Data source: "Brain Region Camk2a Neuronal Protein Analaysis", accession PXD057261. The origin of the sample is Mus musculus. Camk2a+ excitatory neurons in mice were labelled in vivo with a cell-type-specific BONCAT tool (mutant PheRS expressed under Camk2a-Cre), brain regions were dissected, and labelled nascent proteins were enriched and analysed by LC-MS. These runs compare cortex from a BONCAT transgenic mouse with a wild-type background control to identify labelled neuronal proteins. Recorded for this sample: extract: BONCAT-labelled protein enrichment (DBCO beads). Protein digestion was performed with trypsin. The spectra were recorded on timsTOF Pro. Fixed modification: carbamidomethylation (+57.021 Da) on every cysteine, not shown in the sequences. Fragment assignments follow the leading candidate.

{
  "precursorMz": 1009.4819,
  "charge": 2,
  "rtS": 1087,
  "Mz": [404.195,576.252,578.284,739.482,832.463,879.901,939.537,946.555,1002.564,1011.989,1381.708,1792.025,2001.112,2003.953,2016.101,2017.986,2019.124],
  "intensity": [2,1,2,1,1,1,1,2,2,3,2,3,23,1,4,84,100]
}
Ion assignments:
* 404.195 = y(3) +PCK
* 576.252 = y(5) +GD
* 578.284 = b(5)
Potential peptides:
1. LFTSELGVTEHVEGDPCK, probability 60%
2. another sequence or form, probability 40%
Neutral mass: 2016.949 Da